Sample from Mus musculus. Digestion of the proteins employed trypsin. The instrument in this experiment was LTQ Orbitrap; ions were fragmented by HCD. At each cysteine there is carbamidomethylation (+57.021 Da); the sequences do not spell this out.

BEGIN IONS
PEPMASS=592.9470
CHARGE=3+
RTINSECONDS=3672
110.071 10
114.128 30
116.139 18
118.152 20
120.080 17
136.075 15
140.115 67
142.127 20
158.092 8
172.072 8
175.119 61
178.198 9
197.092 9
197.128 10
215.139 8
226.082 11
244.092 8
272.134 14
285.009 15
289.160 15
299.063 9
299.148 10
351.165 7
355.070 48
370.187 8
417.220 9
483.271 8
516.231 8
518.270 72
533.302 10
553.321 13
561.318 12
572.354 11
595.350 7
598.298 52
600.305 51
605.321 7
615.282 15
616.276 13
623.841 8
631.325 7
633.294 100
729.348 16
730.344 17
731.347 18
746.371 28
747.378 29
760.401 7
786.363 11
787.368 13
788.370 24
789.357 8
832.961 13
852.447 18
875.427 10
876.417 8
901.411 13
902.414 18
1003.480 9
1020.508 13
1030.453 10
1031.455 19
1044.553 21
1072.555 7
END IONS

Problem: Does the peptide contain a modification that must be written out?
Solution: Yes. What should be reported: a deuterated dimethyl label on the N-terminus.

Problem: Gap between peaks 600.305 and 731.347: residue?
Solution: The distance between the peaks is 131.042, which fits the residue mass of methionine (M), 131.040.

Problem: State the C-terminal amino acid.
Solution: Arginine, R.

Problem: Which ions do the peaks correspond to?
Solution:
immonium H	110.071
a1	142.127
y1-NH3	158.092
GN internal	172.072
y1	175.119
NE-H2O internal	226.082
NE internal	244.092
y2-NH3	272.134
y2	289.160
y3	417.220
b9^2	516.231
y4	518.270
b5	600.305
y5-H2O	615.282
y5-NH3	616.276
y5	633.294
y6-NH3	729.348
b6	731.347
y6	746.371
b7	788.370
y7	875.427
b8	902.414
b9	1031.455

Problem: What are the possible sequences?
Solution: [Dimethyl:2H(4)]-HMALDMGNEIDTQNR 90%

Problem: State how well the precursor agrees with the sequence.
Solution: The theoretical m/z is 592.9484, which gives an error of -2.3 ppm.